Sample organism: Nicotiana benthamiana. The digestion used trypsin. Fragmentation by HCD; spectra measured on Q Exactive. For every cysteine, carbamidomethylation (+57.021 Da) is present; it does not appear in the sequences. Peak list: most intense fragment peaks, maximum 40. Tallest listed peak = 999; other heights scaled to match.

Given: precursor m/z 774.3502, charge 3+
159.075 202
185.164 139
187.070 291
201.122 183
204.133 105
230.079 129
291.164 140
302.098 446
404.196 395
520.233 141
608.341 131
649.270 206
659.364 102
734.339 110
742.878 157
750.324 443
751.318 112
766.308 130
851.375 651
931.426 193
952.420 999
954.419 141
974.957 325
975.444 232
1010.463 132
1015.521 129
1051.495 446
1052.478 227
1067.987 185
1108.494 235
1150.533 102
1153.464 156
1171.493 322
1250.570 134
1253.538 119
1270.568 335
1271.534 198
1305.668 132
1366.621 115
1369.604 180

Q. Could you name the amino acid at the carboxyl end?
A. Lysine, symbol K.

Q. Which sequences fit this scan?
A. ADDASSAVTHDTVVTTTENDSGK (0.99)

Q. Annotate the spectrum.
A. a2 159.075; b2 187.070; int(VT) 201.122; y2 204.133; y3 291.164; b3 302.098; y5 520.233; y6 649.270; y7 750.324; y8 851.375; y18++ 931.426; y9 952.420; y19++ 974.957; y20++ 1010.463; y10 1051.495; y21++ 1067.987; b12-H2O 1153.464; b12 1171.493; b13 1270.568; y13 1366.621; b14 1369.604

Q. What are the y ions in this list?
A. y2, y3, y5, y6, y7, y8, y9, y10, y13, y18, y19, y20 and y21.

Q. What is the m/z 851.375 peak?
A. m/z 851.375 is identified as y8, representing the last 8 residues (TTENDSGK), charge 1+.